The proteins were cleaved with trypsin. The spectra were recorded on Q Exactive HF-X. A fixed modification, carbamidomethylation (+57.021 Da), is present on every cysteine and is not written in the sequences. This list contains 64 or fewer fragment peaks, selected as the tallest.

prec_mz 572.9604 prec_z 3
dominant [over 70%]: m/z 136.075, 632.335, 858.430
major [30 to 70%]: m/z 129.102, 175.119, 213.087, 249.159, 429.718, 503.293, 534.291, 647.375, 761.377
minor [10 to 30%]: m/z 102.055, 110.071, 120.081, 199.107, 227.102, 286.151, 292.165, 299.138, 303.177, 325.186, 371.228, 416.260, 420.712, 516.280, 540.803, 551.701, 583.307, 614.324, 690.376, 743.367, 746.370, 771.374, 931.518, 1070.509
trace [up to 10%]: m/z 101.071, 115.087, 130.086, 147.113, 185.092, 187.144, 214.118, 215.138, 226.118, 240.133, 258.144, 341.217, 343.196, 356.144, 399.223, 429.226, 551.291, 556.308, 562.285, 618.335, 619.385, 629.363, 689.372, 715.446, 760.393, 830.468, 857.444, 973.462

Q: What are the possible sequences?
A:
- LYKELPDPQ[Deamidated]ESIQR: very likely, 90%

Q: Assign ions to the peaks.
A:
imm Q	101.071
imm E	102.055
imm Y	136.075
y1	175.119
internal PD-CO	185.092
internal PQ[Deamidated]-CO	199.107
internal PD	213.087
internal PQ[Deamidated]	227.102
internal KE-H2O	240.133
a2	249.159
internal KE	258.144
y2-NH3	286.151
internal YK	292.165
y2	303.177
internal PQ[Deamidated]E	356.144
internal KEL	371.228
y3	416.260
y7-H2O^2	420.712
y7^2	429.718
y4	503.293
b4-H2O	516.280
b4	534.291
y5-H2O	614.324
b5-H2O	629.363
y5	632.335
b5	647.375
y6-H2O	743.367
y6	761.377
y7	858.430
y8	973.462
y9	1070.509

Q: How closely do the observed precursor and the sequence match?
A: The m/z should be 572.9649 in theory, so the error is -7.9 ppm.

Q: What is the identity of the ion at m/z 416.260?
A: For m/z 416.260, the assignment is y3: the last 3 residues (IQR), charge 1+.

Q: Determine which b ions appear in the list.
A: b4 and b5.